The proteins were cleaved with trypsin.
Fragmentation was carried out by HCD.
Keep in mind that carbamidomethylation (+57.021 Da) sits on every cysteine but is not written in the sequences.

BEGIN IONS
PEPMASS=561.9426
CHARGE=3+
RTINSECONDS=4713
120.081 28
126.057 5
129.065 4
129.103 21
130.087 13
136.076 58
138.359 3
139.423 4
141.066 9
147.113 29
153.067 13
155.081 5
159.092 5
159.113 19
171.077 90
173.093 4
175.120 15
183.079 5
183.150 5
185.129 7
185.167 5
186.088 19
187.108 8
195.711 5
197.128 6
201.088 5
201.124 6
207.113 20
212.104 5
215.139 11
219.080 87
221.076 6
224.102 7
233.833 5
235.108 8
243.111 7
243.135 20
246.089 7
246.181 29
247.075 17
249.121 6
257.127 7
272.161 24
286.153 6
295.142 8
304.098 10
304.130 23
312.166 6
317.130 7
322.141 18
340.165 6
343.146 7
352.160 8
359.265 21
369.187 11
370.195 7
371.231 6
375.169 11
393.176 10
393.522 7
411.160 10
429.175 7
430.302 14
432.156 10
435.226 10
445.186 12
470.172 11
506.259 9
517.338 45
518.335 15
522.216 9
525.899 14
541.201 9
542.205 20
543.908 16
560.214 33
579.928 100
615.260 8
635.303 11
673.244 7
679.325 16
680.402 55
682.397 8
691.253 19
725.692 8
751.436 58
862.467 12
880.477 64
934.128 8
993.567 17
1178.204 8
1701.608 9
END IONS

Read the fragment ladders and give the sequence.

The precursor, m/z 561.9426 with charge state 3+, has neutral mass 1682.806 Da.

Start at 19.018 (water plus a proton) and follow the y series from the C-terminus:
y1 147.113: +128.095 = K
y2 246.181: +99.068 = V
y3 359.265: +113.084 = L/I
y4 430.302: +71.037 = A
y5 517.338: +87.036 = S
y6 680.402: +163.064 = Y
y7 751.436: +71.034 = A
y8 880.477: +129.041 = E
y9 993.567: +113.090 = L/I
Difference between MH+ and the last y ion: 690.25 = a gap, not read here

The b ladder begins at 1.007 (a proton) and is read from the N-terminus:
b2 247.075: +246.068 = a gap, perhaps D + M
b3 304.098: +57.023 = G
b(n) 432.156: +128.058 = a gap, perhaps Q, or A + G
b(n) 560.214: +128.058 = a gap, perhaps Q, or A + G
b(n) 691.253: +131.039 = M

Combined: {246.068}G{128.058}{128.058}MLEAYSALVK. These steps give only the mass of each gap. L is written for L/I.

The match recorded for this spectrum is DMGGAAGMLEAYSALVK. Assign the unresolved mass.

Gap 246.068 -> DM (246.067)
Gap 128.058 -> GA (128.059)
Gap 128.058 -> AG (128.059)
The whole peptide comes to 1682.801 Da, against 1682.806 measured.

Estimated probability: 99%
Assigned peaks:
a2	219.080
y8	880.477
immonium Y	136.076
y7	751.436
y6	680.402
y5	517.338
b7	560.214
y2	246.181
y1	147.113
int. SAL	272.161
int. AYS-H2O	304.130
y3	359.265
y1-H2O	129.103
b7-H2O	542.205
int. AY-CO	207.113
int. LE	243.135
int. GGA	186.088
b8	691.253
int. AYS	322.141
y9	993.567
b2	247.075
y4	430.302
y1-NH3	130.087
y8-H2O	862.467
int. LE-CO	215.139
int. YSAL	435.226
b3	304.098
int. AYSA	393.176
b5	432.156
int. AY	235.108
int. GGAA	257.127
int. AL	185.129
b8-H2O	673.244
int. MGG	246.089
int. MGGA	317.130
int. SALV	371.231
int. EA	201.088
int. EA-CO	173.093
int. GA	129.065